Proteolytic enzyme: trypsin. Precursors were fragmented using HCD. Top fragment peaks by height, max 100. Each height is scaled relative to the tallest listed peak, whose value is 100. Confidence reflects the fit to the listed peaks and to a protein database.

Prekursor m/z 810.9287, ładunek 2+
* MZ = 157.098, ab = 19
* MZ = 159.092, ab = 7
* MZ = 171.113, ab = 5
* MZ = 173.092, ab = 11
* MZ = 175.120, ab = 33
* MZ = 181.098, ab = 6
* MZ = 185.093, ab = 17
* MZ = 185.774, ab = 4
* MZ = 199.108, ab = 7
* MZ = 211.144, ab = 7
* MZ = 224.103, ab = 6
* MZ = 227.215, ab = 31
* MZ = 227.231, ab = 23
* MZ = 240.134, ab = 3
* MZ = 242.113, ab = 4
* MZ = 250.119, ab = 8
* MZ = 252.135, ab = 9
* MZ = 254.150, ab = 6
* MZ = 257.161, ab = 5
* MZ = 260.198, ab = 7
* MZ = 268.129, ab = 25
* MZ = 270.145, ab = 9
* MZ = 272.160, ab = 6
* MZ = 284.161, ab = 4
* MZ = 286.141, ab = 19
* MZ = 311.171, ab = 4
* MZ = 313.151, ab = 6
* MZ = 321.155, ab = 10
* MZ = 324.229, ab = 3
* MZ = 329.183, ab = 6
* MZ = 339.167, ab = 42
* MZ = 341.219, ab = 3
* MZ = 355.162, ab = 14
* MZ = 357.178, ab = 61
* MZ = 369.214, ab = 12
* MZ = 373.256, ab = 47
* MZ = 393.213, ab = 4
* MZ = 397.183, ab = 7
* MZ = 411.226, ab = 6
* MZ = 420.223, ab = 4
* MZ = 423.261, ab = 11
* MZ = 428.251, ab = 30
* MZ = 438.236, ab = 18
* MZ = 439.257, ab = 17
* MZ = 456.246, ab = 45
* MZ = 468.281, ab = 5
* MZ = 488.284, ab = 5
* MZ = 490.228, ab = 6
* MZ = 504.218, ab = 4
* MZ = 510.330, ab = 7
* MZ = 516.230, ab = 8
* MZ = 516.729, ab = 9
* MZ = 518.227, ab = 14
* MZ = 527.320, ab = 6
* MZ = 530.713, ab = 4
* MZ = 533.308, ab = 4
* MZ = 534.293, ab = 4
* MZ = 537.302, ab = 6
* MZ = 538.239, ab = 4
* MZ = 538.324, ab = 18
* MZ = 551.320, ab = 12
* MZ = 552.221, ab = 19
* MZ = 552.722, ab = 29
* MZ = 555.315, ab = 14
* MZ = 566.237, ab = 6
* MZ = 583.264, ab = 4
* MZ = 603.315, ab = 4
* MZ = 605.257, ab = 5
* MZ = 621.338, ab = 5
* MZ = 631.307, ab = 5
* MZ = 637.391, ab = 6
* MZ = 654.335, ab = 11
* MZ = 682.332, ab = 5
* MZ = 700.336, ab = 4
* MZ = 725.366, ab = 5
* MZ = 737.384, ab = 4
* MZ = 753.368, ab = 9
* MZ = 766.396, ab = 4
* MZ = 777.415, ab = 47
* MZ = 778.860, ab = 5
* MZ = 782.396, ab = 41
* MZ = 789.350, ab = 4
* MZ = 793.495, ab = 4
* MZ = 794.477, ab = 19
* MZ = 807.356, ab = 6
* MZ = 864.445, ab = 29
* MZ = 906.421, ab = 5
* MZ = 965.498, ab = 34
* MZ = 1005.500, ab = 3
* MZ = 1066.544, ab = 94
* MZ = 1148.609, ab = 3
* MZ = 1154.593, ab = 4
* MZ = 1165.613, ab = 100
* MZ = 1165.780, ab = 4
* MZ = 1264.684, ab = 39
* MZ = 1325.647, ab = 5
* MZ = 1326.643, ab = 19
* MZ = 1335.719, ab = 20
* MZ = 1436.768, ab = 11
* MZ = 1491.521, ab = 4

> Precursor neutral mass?
The value is 1619.843 Da, the product of (m/z − 1.00728) and 2.

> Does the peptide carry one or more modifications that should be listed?
The answer is no.

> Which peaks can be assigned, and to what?
260.198 y2, 423.261 y3, 551.320 y4, 777.415 y6, 864.445 y7, 965.498 y8, 1066.544 y9, 1165.613 y10, 1264.684 y11, 1335.719 y12, 1436.768 y13, 185.093 b2, 286.141 b3, 357.178 b4, 456.246 b5, 555.315 b6, 533.308 y4-H2O, 534.293 y4-NH3, 268.129 b3-H2O, 339.167 b4-H2O, 438.236 b5-H2O, 537.302 b6-H2O, 157.098 a2, 329.183 a4, 428.251 a5, 527.320 a6, 171.113 int(AV), 173.092 int(TA), 181.098 int(PT-H2O), 199.108 int(PT), 252.135 int(PTA-H2O), 254.150 int(TAV-H2O), 270.145 int(PTA), 272.160 int(TAV), 355.162 int(PEQ), 369.214 int(PTAV), 468.281 int(PTAVV), 518.227 int(PEQY), 631.307 int(PEQYI)

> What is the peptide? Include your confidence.
SPTAVVTTSPEQYIK
Probability: 99%
Other contenders: none close